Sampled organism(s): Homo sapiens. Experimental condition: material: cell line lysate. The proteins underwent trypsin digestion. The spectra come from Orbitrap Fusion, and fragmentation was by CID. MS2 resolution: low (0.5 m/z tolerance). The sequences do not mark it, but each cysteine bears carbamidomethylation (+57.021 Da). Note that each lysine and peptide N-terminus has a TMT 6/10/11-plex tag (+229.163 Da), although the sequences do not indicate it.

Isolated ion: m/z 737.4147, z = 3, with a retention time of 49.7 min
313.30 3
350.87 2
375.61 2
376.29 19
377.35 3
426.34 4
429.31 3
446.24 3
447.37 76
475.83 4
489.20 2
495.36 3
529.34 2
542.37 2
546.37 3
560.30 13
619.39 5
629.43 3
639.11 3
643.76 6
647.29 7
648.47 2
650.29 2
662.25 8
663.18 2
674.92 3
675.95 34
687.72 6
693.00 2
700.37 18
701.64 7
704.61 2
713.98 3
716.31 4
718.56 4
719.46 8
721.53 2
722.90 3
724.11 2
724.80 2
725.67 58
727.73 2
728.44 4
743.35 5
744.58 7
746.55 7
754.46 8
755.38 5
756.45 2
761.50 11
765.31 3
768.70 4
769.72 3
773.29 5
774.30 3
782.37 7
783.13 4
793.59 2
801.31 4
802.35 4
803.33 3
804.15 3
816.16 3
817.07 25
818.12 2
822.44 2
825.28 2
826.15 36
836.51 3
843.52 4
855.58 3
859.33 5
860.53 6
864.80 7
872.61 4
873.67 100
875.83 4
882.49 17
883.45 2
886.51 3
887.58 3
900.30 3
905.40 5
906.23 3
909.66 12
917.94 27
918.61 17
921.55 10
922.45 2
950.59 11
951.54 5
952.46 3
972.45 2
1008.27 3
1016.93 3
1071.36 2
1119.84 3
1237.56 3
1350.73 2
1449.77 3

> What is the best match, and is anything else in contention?
1. LCDFGVSTQLVNSIAK | very strong, 99%

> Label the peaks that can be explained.
376.29 y1 | 377.35 y1 13C | 447.37 y2 | 560.30 y3 | 675.95 b10²⁺ | 725.67 b11²⁺ | 761.50 y5 | 765.31 b4 | 817.07 b13-H2O²⁺ | 822.44 b5 | 826.15 b13²⁺ | 860.53 y6 | 873.67 b14-H2O²⁺ | 882.49 b14²⁺ | 917.94 b15²⁺ | 921.55 b6 | 922.45 b6 13C | 1237.56 b9 | 1350.73 b10 | 1449.77 b11